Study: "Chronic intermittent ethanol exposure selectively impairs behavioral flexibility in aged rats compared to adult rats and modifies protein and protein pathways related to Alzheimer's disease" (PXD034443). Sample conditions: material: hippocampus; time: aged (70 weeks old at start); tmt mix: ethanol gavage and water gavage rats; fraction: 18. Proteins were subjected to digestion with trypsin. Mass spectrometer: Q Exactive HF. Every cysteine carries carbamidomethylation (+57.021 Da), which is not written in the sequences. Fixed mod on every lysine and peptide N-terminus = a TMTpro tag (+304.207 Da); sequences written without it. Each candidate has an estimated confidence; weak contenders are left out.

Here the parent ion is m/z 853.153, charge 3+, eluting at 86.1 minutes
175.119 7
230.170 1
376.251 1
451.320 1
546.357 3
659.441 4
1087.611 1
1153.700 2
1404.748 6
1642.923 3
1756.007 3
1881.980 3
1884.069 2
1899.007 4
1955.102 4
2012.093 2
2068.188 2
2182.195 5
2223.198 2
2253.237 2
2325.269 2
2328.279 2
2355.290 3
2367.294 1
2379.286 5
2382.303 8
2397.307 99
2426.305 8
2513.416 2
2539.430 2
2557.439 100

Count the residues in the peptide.
22 amino acid residues.

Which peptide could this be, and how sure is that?
AGLLPSGPRPGYTAIQALLSDR
Certainty: 99%
Competing matches: n/a

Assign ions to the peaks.
175.119: y1
376.251: b1
546.357: b3
659.441: b4
1087.611: y10
1153.700: b9
1404.748: y13
1642.923: b14
1756.007: b15
1881.980: y18-NH3
1884.069: b16
1899.007: y18
1955.102: b17
2012.093: y19
2068.188: b18
2182.195: y21
2557.439: parent

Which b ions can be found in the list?
b1, b3, b4, b9, b14, b15, b16, b17 and b18.

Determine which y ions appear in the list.
y1, y10, y13, y18, y19 and y21.

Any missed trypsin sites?
Missed sites: 0.